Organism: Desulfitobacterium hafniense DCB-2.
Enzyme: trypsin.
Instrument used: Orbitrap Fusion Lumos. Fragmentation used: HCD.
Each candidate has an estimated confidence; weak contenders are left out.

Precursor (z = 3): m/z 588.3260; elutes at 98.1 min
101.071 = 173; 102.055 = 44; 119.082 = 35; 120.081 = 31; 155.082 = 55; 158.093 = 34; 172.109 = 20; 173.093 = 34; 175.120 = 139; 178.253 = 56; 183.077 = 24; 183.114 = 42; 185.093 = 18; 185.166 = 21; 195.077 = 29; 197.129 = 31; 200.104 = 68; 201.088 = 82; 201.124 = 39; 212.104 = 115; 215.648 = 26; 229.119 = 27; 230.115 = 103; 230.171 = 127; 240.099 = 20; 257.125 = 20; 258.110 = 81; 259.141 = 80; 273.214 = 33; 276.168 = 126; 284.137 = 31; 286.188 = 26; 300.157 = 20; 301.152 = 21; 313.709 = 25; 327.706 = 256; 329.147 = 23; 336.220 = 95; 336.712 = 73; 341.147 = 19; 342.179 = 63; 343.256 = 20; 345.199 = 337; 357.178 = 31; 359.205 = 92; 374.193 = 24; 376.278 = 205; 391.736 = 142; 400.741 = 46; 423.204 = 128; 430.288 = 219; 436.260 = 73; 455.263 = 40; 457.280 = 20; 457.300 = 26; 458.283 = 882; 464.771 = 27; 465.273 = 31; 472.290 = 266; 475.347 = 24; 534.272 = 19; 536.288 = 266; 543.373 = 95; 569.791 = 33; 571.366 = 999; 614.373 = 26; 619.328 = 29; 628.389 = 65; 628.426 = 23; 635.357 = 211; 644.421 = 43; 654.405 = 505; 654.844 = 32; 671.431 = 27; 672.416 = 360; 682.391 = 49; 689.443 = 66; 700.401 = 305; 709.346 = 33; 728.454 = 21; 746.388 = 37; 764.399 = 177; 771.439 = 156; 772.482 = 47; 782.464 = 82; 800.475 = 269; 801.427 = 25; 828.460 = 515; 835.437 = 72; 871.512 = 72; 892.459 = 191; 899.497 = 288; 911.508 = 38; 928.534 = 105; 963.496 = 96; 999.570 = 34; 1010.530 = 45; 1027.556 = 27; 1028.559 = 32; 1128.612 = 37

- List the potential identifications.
  [+229.1629]-DILTQAGAEVLM[+15.9949]TR
Confidence in the match: confident

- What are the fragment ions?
  101.071 [immonium Q]; 102.055 [immonium E]; 158.093 [y1-NH3]; 172.109 [internal QA-CO]; 173.093 [internal AE-CO]; 175.120 [y1]; 183.077 [internal AE-H2O]; 200.104 [internal QA]; 201.088 [internal AE]; 201.124 [internal EV-CO]; 212.104 [y3++]; 229.119 [internal EV]; 230.115 [internal TQ]; 230.171 [tag ion]; 240.099 [internal GAE-H2O]; 257.125 [internal QAG]; 258.110 [internal GAE]; 259.141 [y2-NH3]; 276.168 [y2]; 300.157 [internal AEV]; 301.152 [internal TQA]; 329.147 [internal AGAE]; 345.199 [b1]; 357.178 [internal GAEV]; 359.205 [y3-CH4SO]; 374.193 [y6-NH3++]; 423.204 [y3]; 430.288 [a2]; 458.283 [b2]; 472.290 [y4-CH4SO]; 536.288 [y4]; 543.373 [a3]; 571.366 [b3]; 635.357 [y5]; 644.421 [a4]; 654.405 [b4-H2O]; 672.416 [b4]; 700.401 [y6-CH4SO]; 746.388 [y6-H2O]; 764.399 [y6]; 771.439 [y7-CH4SO]; 772.482 [a5]; 782.464 [b5-H2O]; 800.475 [b5]; 828.460 [y8-CH4SO]; 835.437 [y7]; 871.512 [b6]; 892.459 [y8]; 899.497 [y9-CH4SO]; 911.508 [b7-NH3]; 928.534 [b7]; 963.496 [y9]; 999.570 [b8]; 1027.556 [y10-CH4SO]; 1028.559 [y10-CH4SO isotope]; 1128.612 [b9]

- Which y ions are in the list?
  y1, y2, y3, y4, y5, y6, y7, y8 and y9.

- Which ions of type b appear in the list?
  b1, b2, b3, b4, b5, b6, b7, b8 and b9.